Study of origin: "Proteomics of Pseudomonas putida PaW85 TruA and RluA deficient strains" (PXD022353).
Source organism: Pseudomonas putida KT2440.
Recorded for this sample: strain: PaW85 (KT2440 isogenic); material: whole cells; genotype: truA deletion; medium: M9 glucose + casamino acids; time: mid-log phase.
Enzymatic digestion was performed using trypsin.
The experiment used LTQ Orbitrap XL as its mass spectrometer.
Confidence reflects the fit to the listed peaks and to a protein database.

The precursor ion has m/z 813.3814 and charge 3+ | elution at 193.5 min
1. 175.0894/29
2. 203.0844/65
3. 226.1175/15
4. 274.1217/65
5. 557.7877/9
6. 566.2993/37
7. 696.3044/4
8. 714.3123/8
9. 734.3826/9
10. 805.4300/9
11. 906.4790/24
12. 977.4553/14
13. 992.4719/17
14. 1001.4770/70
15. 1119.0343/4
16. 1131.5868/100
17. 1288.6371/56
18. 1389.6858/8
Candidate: AMAYPASGYHTPTIGWMADLER (strong, 90%)
Chemical formula: C109H160N28O32S2
From protein: Processin peptidase (PP_5112, Q88CR8)
Protein positions: 173-194
Precursor neutral mass: 2437.122 Da
Stretches of unproven order: A1-M2, P5-H10, P12-I14, G15-R22
Assignments:
* 175.0894 = a2
* 203.0844 = b2
* 274.1217 = b3
* 977.4553 = y8
* 992.4719 = y18-H2O++
* 1001.4770 = y18++
* 1288.6371 = y11
* 1389.6858 = y12